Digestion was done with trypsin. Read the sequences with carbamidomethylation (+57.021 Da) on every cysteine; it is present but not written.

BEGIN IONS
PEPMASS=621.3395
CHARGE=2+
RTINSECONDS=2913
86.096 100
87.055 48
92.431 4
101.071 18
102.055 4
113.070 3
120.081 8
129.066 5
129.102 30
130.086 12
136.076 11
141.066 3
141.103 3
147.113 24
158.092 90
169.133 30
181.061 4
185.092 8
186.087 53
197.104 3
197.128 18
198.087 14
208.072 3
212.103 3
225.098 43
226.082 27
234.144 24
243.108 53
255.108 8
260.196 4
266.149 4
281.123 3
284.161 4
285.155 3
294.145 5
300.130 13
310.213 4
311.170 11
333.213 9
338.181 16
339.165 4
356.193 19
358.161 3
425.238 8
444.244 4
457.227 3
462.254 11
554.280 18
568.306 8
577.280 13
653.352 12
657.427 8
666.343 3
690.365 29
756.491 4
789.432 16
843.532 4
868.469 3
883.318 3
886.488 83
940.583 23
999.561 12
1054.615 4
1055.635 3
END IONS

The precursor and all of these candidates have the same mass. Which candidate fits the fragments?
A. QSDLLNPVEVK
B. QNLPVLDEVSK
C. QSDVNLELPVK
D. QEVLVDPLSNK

B; QNLPVLDEVSK. In terms of matched b and y ions, the counts are 1 for A, 11 for B, 1 for C and 1 for D.

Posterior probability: 0.99
Fragment ions:
86.096: Imm-L/I
886.488: y8
243.108: b2
87.055: Imm-N
225.098: b2-H2O
169.133: internal PV-CO
129.102: y1-H2O
690.365: y6
226.082: b2-NH3
234.144: y2
147.113: y1
356.193: b3
197.128: internal PV
101.071: a1
554.280: internal PVLDE
789.432: y7
338.181: b3-H2O
577.280: y5
999.561: y9
653.352: internal PVLDEV
130.086: y1-NH3
462.254: y4
333.213: y3
425.238: internal PVLD
339.165: b3-NH3
102.055: Imm-E
444.244: y4-H2O
310.213: internal LPV
358.161: internal LDE
868.469: y8-H2O
457.227: internal VLDE